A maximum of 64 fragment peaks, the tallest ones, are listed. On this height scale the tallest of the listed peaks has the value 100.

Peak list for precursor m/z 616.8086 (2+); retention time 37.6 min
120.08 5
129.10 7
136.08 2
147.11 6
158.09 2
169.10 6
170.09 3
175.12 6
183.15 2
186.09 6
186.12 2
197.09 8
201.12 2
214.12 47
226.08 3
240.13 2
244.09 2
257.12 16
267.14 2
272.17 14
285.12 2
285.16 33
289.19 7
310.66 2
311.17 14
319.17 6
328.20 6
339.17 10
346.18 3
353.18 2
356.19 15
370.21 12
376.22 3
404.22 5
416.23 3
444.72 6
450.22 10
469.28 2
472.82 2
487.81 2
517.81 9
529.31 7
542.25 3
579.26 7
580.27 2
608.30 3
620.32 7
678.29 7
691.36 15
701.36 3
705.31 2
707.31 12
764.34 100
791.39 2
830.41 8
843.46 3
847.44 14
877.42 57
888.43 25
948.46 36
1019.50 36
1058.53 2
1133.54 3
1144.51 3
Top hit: VNAALGQEMGSR (0.99)
PTMs: none | Formula: C49H85N17O18S | Monoisotopic mass: 1231.5979 Da | Bonds covered: 10 of 11 | From protein: Intraflagellar transport protein 56 (IFT56, A0AVF1) | Protein positions: 325-336 | Organism: Homo sapiens | Residues whose order the peaks leave open: G10-S11
Fragment matches: y1 175.12; y3 319.17; y4 450.22; y5 579.26; y6 707.31; y7 764.34; y8 877.42; y9 948.46; y10 1019.50; y11 1133.54; b2 214.12; b3 285.16; b4 356.19; b5 469.28; y1-NH3 158.09; b2-NH3 197.09; b3-H2O 267.14; b4-NH3 339.17; a2 186.12; a4 328.20; int. NA 186.09; int. NAA 257.12; int. NAAL 370.21

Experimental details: The sample is from Homo sapiens. The spectra were recorded with HCD fragmentation.